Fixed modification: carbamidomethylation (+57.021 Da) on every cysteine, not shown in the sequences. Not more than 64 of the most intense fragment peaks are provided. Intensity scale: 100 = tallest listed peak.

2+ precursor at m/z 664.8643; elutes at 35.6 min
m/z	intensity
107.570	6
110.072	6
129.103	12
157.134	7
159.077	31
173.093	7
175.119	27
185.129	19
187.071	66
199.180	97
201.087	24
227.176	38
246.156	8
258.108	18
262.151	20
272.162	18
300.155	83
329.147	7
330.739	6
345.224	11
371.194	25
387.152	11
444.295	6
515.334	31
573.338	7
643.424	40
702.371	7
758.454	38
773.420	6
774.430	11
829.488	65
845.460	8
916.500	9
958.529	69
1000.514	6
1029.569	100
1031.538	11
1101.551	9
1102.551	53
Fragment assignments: 157.134: internal AI-CO; 159.077: a2+; 173.093: internal AE-CO; 175.119: y1+; 185.129: internal AI; 187.071: b2+; 201.087: internal AE; 246.156: y2+; 272.162: a3+; 300.155: b3+; 345.224: y3+; 371.194: b4+; 387.152: internal AEAD; 444.295: y4+; 515.334: y5+; 643.424: y6+; 758.454: y7+; 829.488: y8+; 958.529: y9+; 1029.569: y10+
Candidate peptides: {"DAIAEADKAVVAR": "very high, 99%"}
Mods: none; Precursor error: +3.4 ppm; Observed mass: 1327.714 Da

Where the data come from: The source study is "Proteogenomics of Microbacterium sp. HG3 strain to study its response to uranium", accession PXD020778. The sample analysed here came from Microbacterium sp. Experimental condition: strain: HG3. Protein digestion was performed with trypsin. Instrument | Q Exactive HF.